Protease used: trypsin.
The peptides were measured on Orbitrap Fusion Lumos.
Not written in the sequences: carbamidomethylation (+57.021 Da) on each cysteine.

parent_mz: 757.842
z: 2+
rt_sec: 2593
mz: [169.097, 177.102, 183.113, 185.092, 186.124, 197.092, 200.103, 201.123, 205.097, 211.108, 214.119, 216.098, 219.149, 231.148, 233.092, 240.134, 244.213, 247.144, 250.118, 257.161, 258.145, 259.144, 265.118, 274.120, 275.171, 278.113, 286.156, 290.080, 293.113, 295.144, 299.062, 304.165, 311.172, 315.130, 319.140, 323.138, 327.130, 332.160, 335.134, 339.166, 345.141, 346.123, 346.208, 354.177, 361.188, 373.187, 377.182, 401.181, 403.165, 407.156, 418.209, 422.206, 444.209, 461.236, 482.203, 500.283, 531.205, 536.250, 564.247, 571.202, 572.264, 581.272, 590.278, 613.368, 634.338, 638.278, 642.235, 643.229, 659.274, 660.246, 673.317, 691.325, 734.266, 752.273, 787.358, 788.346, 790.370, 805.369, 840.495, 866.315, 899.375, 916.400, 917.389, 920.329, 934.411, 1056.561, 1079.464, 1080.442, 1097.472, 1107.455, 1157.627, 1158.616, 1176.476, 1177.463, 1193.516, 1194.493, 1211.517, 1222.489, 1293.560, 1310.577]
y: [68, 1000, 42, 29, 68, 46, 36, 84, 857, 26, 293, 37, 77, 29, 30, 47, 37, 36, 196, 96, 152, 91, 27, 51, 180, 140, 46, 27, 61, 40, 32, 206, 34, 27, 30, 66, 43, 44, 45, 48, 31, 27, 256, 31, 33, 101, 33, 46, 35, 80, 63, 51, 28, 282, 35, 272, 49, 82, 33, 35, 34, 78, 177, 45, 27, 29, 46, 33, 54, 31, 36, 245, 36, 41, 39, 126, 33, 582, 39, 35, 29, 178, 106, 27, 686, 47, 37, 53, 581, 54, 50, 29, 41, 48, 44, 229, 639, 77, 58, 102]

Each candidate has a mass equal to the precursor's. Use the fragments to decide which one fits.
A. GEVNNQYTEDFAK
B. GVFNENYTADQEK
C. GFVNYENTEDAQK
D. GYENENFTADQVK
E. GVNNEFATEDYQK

C

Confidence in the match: confident
Ions assigned: 177.102: a2, 186.124: int. VN-CO, 200.103: int. AQ, 205.097: b2, 214.119: int. VN, 216.098: int. NT, 219.149: int. FV-CO, 247.144: int. FV, 250.118: int. NY-CO, 257.161: y2-H2O, 258.145: y2-NH3, 265.118: int. YE-CO, 275.171: y2, 278.113: int. NY, 286.156: b3-H2O, 293.113: int. YE, 304.165: b3, 315.130: int. DAQ, 327.130: int. ENT-H2O, 345.141: int. ENT, 346.123: int. TED, 346.208: y3, 361.188: int. FVN, 377.182: int. VNY, 401.181: b4-NH3, 407.156: int. NYE, 418.209: b4, 444.209: y4-NH3, 461.236: y4, 564.247: b5-NH3, 572.264: y5-H2O, 581.272: b5, 590.278: y5, 673.317: y6-H2O, 691.325: y6, 787.358: y7-H2O, 788.346: y7-NH3, 805.369: y7, 916.400: y8-H2O, 917.389: y8-NH3, 934.411: y8, 1079.464: y9-H2O, 1080.442: y9-NH3, 1097.472: y9, 1193.516: y10-H2O, 1194.493: y10-NH3, 1211.517: y10, 1293.560: y11-NH3, 1310.577: y11